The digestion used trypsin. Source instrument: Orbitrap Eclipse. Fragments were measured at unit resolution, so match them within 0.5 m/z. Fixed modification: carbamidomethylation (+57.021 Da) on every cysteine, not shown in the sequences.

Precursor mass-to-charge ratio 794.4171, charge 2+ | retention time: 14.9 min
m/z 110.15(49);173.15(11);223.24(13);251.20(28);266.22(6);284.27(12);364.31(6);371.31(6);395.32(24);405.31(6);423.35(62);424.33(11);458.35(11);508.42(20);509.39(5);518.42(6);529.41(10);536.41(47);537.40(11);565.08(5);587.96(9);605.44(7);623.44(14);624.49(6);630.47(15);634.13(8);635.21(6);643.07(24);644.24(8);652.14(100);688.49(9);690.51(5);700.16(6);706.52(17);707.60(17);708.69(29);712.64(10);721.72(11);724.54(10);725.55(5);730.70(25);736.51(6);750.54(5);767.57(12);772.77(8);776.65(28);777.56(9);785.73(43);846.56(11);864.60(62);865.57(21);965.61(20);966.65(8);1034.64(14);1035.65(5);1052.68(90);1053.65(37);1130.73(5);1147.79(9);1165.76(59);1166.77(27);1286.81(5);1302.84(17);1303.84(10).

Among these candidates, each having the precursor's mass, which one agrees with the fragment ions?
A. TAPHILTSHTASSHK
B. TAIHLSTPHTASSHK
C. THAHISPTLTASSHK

B
Matches among the b and y ions: 10 for A, 20 for B and 8 for C.

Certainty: almost certain
Peaks accounted for: 110.15 (immonium H) | 173.15 (b2) | 266.22 (y2-H2O) | 284.27 (y2) | 371.31 (y3) | 395.32 (a4) | 405.31 (b4-H2O) | 423.35 (b4) | 424.33 (b4 isotope) | 458.35 (y4) | 508.42 (a5) | 518.42 (b5-H2O) | 529.41 (y5) | 536.41 (b5) | 537.40 (b5 isotope) | 605.44 (b6-H2O) | 623.44 (b6) | 624.49 (b6 isotope) | 630.47 (y6) | 643.07 (y12-H2O²⁺) | 652.14 (y12²⁺) | 706.52 (b7-H2O) | 708.69 (y13²⁺) | 721.72 (b14²⁺) | 724.54 (b7) | 725.55 (b7 isotope) | 750.54 (y7-NH3) | 767.57 (y7) | 785.73 (parent-H2O²⁺) | 846.56 (y8-H2O) | 864.60 (y8) | 865.57 (y8 isotope) | 965.61 (y9) | 966.65 (y9 isotope) | 1034.64 (y10-H2O) | 1052.68 (y10) | 1053.65 (y10 isotope) | 1130.73 (b11) | 1147.79 (y11-H2O) | 1165.76 (y11) | 1166.77 (y11 isotope) | 1286.81 (b13-H2O) | 1302.84 (y12) | 1303.84 (y12 isotope)